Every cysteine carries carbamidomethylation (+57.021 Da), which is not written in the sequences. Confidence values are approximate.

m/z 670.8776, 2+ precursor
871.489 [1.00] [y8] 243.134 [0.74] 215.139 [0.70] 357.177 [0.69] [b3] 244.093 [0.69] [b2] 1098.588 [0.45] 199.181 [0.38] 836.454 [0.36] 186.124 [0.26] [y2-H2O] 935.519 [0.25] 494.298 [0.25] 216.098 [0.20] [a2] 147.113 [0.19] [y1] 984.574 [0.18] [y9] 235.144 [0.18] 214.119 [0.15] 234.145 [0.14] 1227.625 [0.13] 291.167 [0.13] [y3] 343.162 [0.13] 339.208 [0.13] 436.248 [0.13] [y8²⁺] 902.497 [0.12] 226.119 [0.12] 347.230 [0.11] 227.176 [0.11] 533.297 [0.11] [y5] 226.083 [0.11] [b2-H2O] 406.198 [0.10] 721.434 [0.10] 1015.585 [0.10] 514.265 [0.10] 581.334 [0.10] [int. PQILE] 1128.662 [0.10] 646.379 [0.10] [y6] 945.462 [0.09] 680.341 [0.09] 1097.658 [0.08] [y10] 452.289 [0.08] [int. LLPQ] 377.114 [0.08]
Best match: NELLPQILESGK (0.99)
Calculated monoisotopic mass: 1339.7347 Da; Error: +4.4 ppm; Cleavages seen: 7 of 11; Order not shown by the fragments: N1-E2, P5-Q6, L8-E9, S10-G11

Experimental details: Recorded for this sample: organism: Plasmodium falciparum; strain: NF54; extract: streptavidin pull-down of biotinylated proteins; method: nanoLC-MS/MS Orbitrap Exploris 480 DDA positive mode. Digestion of the proteins employed trypsin. The spectra were recorded with HCD fragmentation.